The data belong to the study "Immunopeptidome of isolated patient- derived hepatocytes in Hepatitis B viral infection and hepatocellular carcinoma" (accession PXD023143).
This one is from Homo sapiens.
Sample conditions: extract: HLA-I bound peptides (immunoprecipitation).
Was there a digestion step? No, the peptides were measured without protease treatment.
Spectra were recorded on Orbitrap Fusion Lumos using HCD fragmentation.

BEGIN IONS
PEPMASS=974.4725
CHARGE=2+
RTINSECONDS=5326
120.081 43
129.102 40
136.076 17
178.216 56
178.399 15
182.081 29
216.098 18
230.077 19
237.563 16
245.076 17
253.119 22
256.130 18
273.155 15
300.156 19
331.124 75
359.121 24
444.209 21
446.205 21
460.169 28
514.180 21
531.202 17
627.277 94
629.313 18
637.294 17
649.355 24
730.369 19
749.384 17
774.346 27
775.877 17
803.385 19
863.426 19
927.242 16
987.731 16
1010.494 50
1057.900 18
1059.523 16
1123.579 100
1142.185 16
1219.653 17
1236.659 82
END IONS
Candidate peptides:
1. KSGTIFDNFLITNDEAY - secure
Modified residues: none | Theoretical neutral mass: 1946.9262 Da | Precursor error: +2.2 ppm | Intensity explained: 49% | Backbone bonds with an ion: 8 of 16 | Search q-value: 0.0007 | Source protein: Calreticulin (CALR, P27797) | Protein positions: 322-338 | Neutral mass: 1946.930 Da
Labelled peaks: 1123.579 -> b10 | 1236.659 -> b11 | 331.124 -> internal TND | 1010.494 -> b9 | 120.081 -> immonium F | 182.081 -> y1 | 460.169 -> internal TNDE | 359.121 -> internal NDE | 253.119 -> y2 | 444.209 -> internal ITND | 863.426 -> b8 | 256.130 -> b3-NH3 | 136.076 -> immonium Y | 749.384 -> b7 | 273.155 -> b3